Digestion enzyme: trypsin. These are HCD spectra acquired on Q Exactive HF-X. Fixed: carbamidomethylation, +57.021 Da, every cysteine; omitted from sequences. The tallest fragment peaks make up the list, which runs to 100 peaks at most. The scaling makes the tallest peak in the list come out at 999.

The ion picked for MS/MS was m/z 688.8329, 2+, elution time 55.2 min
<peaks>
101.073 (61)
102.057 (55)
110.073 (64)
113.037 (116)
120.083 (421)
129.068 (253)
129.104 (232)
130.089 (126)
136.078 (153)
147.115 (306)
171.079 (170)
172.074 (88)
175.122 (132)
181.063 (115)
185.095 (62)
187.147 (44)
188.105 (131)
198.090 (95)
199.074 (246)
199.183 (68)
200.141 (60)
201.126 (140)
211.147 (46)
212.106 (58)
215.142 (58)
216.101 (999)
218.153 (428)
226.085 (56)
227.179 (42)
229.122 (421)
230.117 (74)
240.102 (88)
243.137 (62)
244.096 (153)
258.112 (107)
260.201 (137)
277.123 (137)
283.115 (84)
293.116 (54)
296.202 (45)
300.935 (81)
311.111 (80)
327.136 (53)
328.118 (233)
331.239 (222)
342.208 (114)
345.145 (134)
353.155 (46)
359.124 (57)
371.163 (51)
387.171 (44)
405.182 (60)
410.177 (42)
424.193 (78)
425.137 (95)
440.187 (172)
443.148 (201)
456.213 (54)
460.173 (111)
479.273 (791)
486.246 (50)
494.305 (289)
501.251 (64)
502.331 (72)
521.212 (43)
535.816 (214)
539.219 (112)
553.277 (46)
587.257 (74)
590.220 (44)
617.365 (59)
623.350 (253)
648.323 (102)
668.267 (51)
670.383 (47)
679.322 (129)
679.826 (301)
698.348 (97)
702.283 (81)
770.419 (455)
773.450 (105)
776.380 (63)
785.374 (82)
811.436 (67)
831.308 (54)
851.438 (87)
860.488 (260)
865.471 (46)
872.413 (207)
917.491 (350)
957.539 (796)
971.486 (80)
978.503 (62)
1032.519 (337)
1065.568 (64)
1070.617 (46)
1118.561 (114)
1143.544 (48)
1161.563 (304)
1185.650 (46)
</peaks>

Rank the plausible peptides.
TNEDFFEYIAK - confident, 99%

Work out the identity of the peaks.
102.057 [imm. E], 120.083 [imm. F], 129.104 [y1-H2O], 130.089 [y1-NH3], 136.078 [imm. Y], 147.115 [y1], 188.105 [a2], 198.090 [b2-H2O], 199.074 [b2-NH3], 200.141 [y2-H2O], 201.126 [y2-NH3], 216.101 [b2], 218.153 [y2], 226.085 [internal-NE-H2O], 244.096 [internal-NE], 277.123 [internal-FE], 293.116 [internal-EY], 327.136 [b3-H2O], 328.118 [b3-NH3], 331.239 [y3], 345.145 [b3], 359.124 [internal-NED], 410.177 [internal-DFF], 424.193 [internal-FFE], 440.187 [internal-FEY], 443.148 [b4-NH3], 460.173 [b4], 494.305 [y4], 539.219 [internal-EDFF], 553.277 [internal-FEYI], 587.257 [internal-FFEY], 590.220 [b5-NH3], 623.350 [y5], 679.826 [precursor-H2O++], 770.419 [y6], 917.491 [y7], 1032.519 [y8], 1143.544 [y9-H2O], 1161.563 [y9]